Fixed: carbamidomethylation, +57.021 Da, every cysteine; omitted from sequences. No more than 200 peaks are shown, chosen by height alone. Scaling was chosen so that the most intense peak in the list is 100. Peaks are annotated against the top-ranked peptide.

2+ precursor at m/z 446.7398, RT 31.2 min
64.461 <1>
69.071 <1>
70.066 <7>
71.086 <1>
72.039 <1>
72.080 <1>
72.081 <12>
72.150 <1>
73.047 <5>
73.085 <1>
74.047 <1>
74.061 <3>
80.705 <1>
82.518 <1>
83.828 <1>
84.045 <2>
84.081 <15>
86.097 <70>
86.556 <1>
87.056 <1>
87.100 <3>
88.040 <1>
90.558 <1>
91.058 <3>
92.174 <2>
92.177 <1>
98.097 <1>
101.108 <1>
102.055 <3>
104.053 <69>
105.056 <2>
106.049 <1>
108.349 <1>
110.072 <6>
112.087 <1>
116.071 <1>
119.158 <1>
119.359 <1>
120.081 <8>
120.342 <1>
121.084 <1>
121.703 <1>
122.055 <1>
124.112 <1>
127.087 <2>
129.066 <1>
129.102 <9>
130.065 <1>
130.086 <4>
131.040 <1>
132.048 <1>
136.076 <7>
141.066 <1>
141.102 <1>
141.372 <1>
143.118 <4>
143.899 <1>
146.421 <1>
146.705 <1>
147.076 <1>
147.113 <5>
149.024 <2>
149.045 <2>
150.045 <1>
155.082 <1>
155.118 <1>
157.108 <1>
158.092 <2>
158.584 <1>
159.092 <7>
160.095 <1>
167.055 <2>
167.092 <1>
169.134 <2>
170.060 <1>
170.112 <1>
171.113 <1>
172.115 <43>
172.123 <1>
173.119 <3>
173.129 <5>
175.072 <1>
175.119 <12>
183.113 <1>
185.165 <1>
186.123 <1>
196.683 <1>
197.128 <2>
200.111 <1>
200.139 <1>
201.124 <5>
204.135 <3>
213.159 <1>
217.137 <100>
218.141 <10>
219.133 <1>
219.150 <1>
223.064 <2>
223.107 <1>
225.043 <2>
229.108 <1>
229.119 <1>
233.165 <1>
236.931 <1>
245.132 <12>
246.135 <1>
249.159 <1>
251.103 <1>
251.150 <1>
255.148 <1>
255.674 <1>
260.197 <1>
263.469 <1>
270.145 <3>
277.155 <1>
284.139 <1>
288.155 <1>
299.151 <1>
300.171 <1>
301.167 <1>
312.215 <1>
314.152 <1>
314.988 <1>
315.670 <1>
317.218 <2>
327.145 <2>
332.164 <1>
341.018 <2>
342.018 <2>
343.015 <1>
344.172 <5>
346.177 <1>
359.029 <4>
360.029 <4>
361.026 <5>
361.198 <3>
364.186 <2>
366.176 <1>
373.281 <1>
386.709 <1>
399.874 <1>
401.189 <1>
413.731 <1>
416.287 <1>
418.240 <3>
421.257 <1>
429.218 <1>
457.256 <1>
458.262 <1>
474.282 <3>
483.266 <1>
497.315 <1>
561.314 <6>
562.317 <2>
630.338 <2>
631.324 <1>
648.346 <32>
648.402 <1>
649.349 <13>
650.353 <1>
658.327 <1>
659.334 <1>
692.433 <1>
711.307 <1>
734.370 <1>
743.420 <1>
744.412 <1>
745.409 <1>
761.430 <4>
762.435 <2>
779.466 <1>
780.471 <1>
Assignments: 175.119 -> y1 | 361.198 -> y2 | 474.282 -> y3 | 561.314 -> y4 | 648.346 -> y5 | 761.430 -> y6 | 245.132 -> b2 | 332.164 -> b3 | 157.108 -> y1-H2O | 158.092 -> y1-NH3 | 344.172 -> y2-NH3 | 457.256 -> y3-NH3 | 630.338 -> y5-H2O | 631.324 -> y5-NH3 | 315.670 -> y5-H2O++ | 743.420 -> y6-H2O | 314.152 -> b3-H2O | 401.189 -> b4-H2O | 217.137 -> a2 | 147.076 -> int(SS-CO) | 173.129 -> int(LS-CO) | 175.072 -> int(SS) | 183.113 -> int(LS-H2O) | 201.124 -> int(LS) | 270.145 -> int(LSS-H2O) | 288.155 -> int(LSS) | 300.171 -> int(LW) | 86.097 -> immonium L/I | 104.053 -> immonium M | 112.087 -> immonium R-NH3 | 159.092 -> immonium W | 87.100 -> immonium L/I 13C | 105.056 -> immonium M 13C | 160.095 -> immonium W 13C | 218.141 -> a2 13C | 246.135 -> b2 13C | 562.317 -> y4 13C | 649.349 -> y5 13C | 650.353 -> y5 13C2 | 762.435 -> y6 13C
Peptide call: MLSSLWR, 99%
Modified residues: none; Molecular formula: C40H65N11O10S; Mass error: +1.6 ppm; Explained intensity: 62%; Backbone bonds with an ion: 6 of 6; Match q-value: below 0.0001; Order taken from the database: none

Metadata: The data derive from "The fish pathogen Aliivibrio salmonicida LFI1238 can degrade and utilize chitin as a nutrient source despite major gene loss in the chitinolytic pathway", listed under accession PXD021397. Species sampled: Aliivibrio salmonicida LFI1238. The protease used was trypsin. The spectra come from Q Exactive, and fragmentation was by HCD.